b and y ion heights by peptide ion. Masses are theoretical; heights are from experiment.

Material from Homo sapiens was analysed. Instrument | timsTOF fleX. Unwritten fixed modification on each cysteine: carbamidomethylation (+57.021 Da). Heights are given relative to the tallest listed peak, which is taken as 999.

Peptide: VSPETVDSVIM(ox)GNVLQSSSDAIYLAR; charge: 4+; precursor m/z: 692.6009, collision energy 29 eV
359.240	731	y3+
514.251	93	b5+
605.807	999	y11++
635.388	505	y5+
706.425	103	y6+
728.346	618	b7+
815.378	443	b8+
821.452	412	y7+
914.447	93	b9+
927.475	669	y17++
995.516	196	y9+
1020.525	319	y19++
1082.548	360	y10+
1210.606	515	y11+
1685.841	237	b16+

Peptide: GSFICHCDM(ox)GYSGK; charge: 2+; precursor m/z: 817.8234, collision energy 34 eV
291.166	397	y3+
658.286	588	y6+
702.303	999	b6+
933.344	573	y8+
977.360	382	b8+
1230.434	529	y10+
1344.481	485	b11+

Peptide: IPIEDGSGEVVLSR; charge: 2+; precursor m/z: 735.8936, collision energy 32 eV
324.228	372	b3+
375.235	353	y3+
453.271	891	b4+
474.303	98	y4+
568.298	842	b5+
573.372	519	y5+
625.319	519	b6+
702.414	274	y6+
712.351	500	b7+
759.436	392	y7+
846.468	333	y8+
898.415	460	b9+
903.489	558	y9+
997.484	421	b10+
1018.516	735	y10+
1147.559	999	y11+
1260.643	313	y12+
1357.696	196	y13+

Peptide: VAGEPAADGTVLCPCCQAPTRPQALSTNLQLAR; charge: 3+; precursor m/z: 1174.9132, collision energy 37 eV
525.267	999	b6+
596.304	192	b7+
833.473	932	y15++
869.400	86	b10+
902.505	413	y8+
1141.578	547	y20++
1327.670	317	y23++
1464.218	413	y26++

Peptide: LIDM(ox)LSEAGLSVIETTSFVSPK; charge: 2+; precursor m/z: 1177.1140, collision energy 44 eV
244.166	646	y2+
342.202	162	b3+
430.266	705	y4+
489.238	735	b4+
818.396	323	b7+
889.434	382	b8+
995.504	823	y9+
1059.539	661	b10+
1108.589	543	y10+
1207.657	999	y11+
1245.640	925	b12+
1294.689	485	y12+
1407.773	132	y13+
1464.794	588	y14+

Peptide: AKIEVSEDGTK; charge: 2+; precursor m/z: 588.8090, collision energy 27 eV
305.182	398	y3+
313.223	427	b3+
420.209	553	y4+
541.334	417	b5+
549.251	271	y5+
628.366	340	b6+
636.284	417	y6+
735.352	999	y7+
757.409	281	b7+
864.395	553	y8+
872.436	175	b8+
977.479	892	y9+
1030.505	437	b10+

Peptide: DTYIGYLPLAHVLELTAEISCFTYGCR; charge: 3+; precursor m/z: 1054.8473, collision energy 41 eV
335.150	521	y2+
380.145	543	b3+
392.171	405	y3+
525.710	731	y8++
555.234	507	y4+
582.252	456	y9++
656.282	195	y5+
713.314	463	b6+
789.358	652	y13++
793.417	217	b14++
803.350	413	y6+
826.398	369	b7+
900.483	420	b16++
923.451	210	b8+
963.381	65	y7+
1000.522	999	b18++
1028.485	579	y17++
1036.535	65	b9+
1050.413	709	y8+
1057.064	101	b19++
1100.580	463	b20++
1163.497	246	y9+
1169.072	311	y20++
1225.614	427	y21++
1292.540	333	y10+
1335.656	362	y23++
1363.577	456	y11+
1392.198	355	y24++

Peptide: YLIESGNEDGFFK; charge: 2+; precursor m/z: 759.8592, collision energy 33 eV
277.155	490	b2+
390.239	528	b3+
498.271	726	y4+
519.281	311	b4+
606.313	254	b5+
613.298	698	y5+
663.335	226	b6+
742.341	302	y6+
856.384	207	y7+
913.405	754	y8+
1000.437	999	y9+
1129.480	434	y10+
1242.564	104	y11+

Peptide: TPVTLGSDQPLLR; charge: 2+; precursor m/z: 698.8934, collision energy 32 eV
512.308	860	b5+
569.329	307	b6+
626.398	999	y5+
771.388	661	b8+
828.457	538	y7+
885.479	999	y8+
998.563	353	y9+
1099.611	999	y10+
1198.679	430	y11+

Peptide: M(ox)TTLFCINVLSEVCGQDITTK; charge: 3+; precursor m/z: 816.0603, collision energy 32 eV
249.090	392	b2+
349.208	161	y3+
461.719	660	y8++
462.292	544	y4+
463.222	303	b4+
511.253	437	y9++
575.774	651	y10++
577.319	526	y5+
610.291	651	b5+
619.290	820	y11++
675.832	428	y12++
705.378	241	y6+
762.399	999	y7+
770.321	410	b6+
782.388	490	y14++
883.405	330	b7+
918.945	170	y16++
922.430	437	y8+
992.479	812	y17++
997.448	98	b8+
1021.498	490	y9+
1096.517	214	b9+
1150.541	455	y10+
1209.601	89	b10+
1237.573	375	y11+

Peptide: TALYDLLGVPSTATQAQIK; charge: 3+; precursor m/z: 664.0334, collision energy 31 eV
459.293	656	y4+
522.788	500	y10++
677.350	921	b6+
688.399	921	y6+
759.436	874	y7+
847.456	656	b8+
860.484	749	y8+
946.524	827	b9+
947.516	859	y9+
1044.568	999	y10+
1313.742	437	y13+

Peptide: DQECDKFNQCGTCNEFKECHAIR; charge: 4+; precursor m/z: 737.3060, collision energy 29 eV
373.135	594	b3+
496.299	594	y4+
530.771	999	y8++
583.233	772	b9++
656.330	257	y5+
785.372	554	y6+
811.364	682	y13++
891.379	959	y14++
923.356	594	b7+
955.409	939	y15++
1060.536	89	y8+
1081.422	623	b17++
1165.458	336	b9+

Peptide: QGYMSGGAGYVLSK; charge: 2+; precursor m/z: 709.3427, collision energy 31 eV
347.229	610	y3+
349.151	856	b3+
446.297	739	y4+
480.191	558	b4+
567.223	519	b5+
609.361	117	y5+
666.382	636	y6+
737.419	571	y7+
752.303	610	b8+
794.441	117	y8+
809.325	882	b9+
851.462	791	y9+
938.494	688	y10+
972.388	999	b10+
1069.535	519	y11+
1071.456	169	b11+